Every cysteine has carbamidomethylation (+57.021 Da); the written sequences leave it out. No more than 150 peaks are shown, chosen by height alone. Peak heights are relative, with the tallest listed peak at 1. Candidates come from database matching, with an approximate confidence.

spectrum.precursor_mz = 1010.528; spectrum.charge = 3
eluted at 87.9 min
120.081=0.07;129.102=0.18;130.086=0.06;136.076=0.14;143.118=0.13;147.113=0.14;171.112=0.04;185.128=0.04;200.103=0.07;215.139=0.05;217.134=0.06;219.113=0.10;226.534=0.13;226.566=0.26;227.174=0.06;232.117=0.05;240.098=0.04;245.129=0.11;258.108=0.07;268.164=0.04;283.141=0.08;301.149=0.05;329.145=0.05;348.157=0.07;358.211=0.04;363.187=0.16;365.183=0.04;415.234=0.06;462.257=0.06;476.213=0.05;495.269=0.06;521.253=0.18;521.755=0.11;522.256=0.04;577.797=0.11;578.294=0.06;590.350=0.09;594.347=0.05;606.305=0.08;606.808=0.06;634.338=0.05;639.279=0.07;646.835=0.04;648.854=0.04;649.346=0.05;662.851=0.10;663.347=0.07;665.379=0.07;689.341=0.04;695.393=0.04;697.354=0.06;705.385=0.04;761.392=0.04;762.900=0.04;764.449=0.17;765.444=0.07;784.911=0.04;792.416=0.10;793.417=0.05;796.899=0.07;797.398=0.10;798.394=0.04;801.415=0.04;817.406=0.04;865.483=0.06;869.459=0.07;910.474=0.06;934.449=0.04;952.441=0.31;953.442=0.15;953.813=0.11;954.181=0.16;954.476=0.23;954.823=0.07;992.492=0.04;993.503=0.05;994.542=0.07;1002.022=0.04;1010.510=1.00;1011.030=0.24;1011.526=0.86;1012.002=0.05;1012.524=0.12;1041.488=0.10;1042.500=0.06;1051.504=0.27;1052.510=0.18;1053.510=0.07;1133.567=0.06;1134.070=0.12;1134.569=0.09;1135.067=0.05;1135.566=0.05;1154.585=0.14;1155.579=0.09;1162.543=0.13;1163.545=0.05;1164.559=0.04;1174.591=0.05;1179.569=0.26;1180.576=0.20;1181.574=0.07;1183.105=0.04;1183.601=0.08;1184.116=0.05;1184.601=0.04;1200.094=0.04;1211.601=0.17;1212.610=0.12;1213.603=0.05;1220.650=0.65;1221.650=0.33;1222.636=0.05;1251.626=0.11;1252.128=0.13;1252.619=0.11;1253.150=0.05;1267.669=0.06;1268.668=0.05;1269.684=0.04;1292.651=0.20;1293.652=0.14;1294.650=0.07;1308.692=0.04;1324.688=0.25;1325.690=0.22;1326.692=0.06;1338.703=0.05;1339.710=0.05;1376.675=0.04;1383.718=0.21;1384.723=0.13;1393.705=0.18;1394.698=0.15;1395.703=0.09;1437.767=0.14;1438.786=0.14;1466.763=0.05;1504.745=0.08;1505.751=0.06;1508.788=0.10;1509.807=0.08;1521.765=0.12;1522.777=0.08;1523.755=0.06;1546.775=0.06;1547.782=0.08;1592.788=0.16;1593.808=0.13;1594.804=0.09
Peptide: GIPFLHVTSGSDLIAQTLQVCSDKVSEK, near certain
Modifications: only the fixed ones; Elemental formula: C132H217N35O44S; Monoisotopic mass: 3028.5539 Da; Protein: Diguanylate cyclase (GGDEF) domain-containing protein (Ferpe_0784, H9UBK8); Position in protein: 265-292; Taxon: Fervidobacterium pennivorans; Measured neutral mass: 3028.562 Da; Order not shown by the fragments: G1-I2, S9-D12, S26-E27
Marked peaks: 120.081 [immonium F] | 129.102 [y1-H2O] | 130.086 [y1-NH3] | 143.118 [a2] | 147.113 [y1] | 171.112 [b2] | 185.128 [internal IA] | 200.103 [internal AQ] | 215.139 [internal TL] | 217.134 [internal PF-CO] | 227.174 [internal LI] | 245.129 [internal PF] | 268.164 [b3] | 283.141 [internal AQT-H2O] | 301.149 [internal AQT] | 358.211 [internal IPF] | 363.187 [y3] | 415.234 [b4] | 462.257 [y4] | 495.269 [internal PFLH] | 590.350 [y5] | 606.305 [b12²⁺] | 606.808 [b12²⁺ M+1] | 646.835 [y11²⁺] | 662.851 [b13²⁺] | 663.347 [b13²⁺ M+1] | 665.379 [b6] | 697.354 [y12²⁺] | 705.385 [y6] | 761.392 [y13²⁺] | 764.449 [b7] | 792.416 [y7] | 793.417 [y7 M+1] | 796.899 [y14²⁺] | 797.398 [y14²⁺ M+1] | 865.483 [b8] | 869.459 [b17²⁺] | 952.441 [y8] | 953.442 [y8 M+1] | 1002.022 [y18-H2O²⁺] | 1051.504 [y9] | 1052.510 [y9 M+1] | 1053.510 [y9 M+2] | 1133.567 [y21²⁺] | 1134.070 [y21²⁺ M+1] | 1134.569 [y21²⁺ M+2] | 1135.067 [y21²⁺ M+3] | 1154.585 [b22-NH3²⁺] | 1162.543 [y10-NH3] | 1163.545 [y10-NH3 M+1] | 1174.591 [y22-NH3²⁺] | 1179.569 [y10] | 1180.576 [y10 M+1] | 1181.574 [y10 M+2] | 1183.105 [y22²⁺] | 1183.601 [y22²⁺ M+1] | 1211.601 [b12] | 1212.610 [b12 M+1] | 1213.603 [b12 M+2] | 1251.626 [y23²⁺] | 1252.128 [y23²⁺ M+1] | 1292.651 [y11] | 1293.652 [y11 M+1] | 1294.650 [y11 M+2] | 1324.688 [b13] | 1325.690 [b13 M+1] | 1326.692 [b13 M+2] | 1376.675 [y12-NH3] | 1393.705 [y12] | 1394.698 [y12 M+1] | 1395.703 [y12 M+2] | 1437.767 [b14] | 1504.745 [y13-NH3] | 1505.751 [y13-NH3 M+1] | 1508.788 [b15] | 1521.765 [y13] | 1522.777 [y13 M+1] | 1592.788 [y14]
Probable co-eluting peptide: FAEQYYPEYLANLSSVK [z=2] - 219.113 [b2] | 348.157 [b3] | 476.213 [b4] | 639.279 [b5] | 1220.650 [y11] | 1383.718 [y12] | 1546.775 [y13]

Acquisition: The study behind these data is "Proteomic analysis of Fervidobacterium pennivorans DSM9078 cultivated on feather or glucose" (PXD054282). Sampled organism(s): Fervidobacterium pennivorans DSM 9078. Experimental condition: strain: DSM 9078; genome: CP003260. enzyme=trypsin. Instrument used: Orbitrap Exploris 480.